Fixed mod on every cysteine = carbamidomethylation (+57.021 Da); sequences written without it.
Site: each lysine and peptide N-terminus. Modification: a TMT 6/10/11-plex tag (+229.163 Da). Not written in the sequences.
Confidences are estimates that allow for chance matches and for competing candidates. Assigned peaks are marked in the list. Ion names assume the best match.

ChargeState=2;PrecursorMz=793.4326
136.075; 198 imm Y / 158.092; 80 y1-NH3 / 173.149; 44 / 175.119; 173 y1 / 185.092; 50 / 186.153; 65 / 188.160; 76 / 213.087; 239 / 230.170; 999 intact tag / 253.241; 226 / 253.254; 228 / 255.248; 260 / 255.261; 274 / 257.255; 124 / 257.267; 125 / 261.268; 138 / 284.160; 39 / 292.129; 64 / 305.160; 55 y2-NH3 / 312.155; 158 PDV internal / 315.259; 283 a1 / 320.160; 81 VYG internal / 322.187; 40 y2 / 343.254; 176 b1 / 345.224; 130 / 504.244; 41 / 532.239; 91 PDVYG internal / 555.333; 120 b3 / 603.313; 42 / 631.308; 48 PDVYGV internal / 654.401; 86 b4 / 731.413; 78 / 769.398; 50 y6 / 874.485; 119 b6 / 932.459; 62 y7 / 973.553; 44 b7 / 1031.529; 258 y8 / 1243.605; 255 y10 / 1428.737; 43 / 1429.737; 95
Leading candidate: LPDVYGVYQFR (0.99)
PTMs: only the fixed ones | Formula: C73[13C]4H113N16[15N]O19 | Error: +0.2 ppm | Intensity explained: 59% | Backbone bonds with an ion: 8 of 10 | Precursor neutral mass: 1584.851 Da | Residues whose order the peaks leave open: P2-D3, Y8-Q9

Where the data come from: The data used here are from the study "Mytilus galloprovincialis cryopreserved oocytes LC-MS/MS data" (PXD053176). Sample species: Mytilus galloprovincialis. Conditions of this sample: material: oocytes; multiplexed conditions: seawater control, DMSO 1.5 M, ethylene glycol 1.5 M, each cryoprotectant with flash freezing or monitored slow freezing; fraction: 5. The digestion used trypsin. The instrument was LTQ Orbitrap Elite.